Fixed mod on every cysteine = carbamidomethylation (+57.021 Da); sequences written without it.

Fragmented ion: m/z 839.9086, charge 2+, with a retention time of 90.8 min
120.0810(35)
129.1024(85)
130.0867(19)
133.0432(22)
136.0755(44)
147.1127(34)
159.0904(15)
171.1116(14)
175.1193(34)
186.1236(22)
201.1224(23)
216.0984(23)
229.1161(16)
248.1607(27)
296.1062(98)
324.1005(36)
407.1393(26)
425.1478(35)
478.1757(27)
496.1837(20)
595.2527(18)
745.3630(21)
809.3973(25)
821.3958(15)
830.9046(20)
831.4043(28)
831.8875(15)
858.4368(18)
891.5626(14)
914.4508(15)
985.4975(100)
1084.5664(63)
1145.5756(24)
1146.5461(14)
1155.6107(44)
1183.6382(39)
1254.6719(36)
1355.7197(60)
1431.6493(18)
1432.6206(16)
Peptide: CYTAVVPLVYGGETK, carrying a sodium ion in place of a proton (+21.982 Da) at an undetermined site
Estimated confidence: 0.90
Protein match: Immunoglobulin J chain (JCHAIN, P01591)
Organism: Homo sapiens
Assignments:
y1: 147.1127
y2: 248.1607
y9: 985.4975
y10: 1084.5664
y11: 1183.6382
y12: 1254.6719
y13: 1355.7197
b2: 324.1005
b3: 425.1478
b4: 496.1837
b5: 595.2527
b13: 1431.6493
y1-18: 129.1024
y1-17: 130.0867
b3-18: 407.1393
b4-18: 478.1757
a1: 133.0432
a2: 296.1062
prec-18^2: 830.9046
prec-17^2: 831.4043
internal AV: 171.1116
Y immonium: 136.0755

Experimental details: Proteolytic enzyme: trypsin.